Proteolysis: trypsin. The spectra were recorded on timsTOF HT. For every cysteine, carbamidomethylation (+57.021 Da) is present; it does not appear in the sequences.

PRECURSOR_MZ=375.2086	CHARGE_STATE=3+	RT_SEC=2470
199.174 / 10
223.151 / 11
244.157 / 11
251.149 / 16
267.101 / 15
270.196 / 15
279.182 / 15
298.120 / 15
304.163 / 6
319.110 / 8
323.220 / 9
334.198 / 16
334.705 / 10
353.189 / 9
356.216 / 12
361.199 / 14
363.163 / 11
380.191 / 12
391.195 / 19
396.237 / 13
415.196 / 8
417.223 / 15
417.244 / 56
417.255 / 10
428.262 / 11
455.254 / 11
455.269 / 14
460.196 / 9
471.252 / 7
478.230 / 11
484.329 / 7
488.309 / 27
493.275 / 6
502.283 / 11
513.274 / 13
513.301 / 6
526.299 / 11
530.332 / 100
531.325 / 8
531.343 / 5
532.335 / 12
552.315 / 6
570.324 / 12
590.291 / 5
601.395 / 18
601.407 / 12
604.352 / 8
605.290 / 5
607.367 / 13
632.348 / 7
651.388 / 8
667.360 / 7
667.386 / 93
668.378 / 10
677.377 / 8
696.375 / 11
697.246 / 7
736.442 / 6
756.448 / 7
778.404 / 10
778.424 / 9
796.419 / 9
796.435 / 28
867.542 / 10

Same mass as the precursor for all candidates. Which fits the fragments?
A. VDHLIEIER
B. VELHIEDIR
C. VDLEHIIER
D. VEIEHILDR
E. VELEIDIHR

C, sequence VDLEHIIER. Compare the matched b and y ions: 3 for A, 1 for B, 7 for C, 2 for D and 1 for E.

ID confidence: 99%
Fragment matches:
304.163,y2
334.198,y5²⁺
356.216,internal-IIE
380.191,internal-LEH
417.244,y3
455.254,y7²⁺
493.275,internal-LEHI
513.301,y4-NH3
530.332,y4
667.386,y5
778.424,y6-H2O
796.435,y6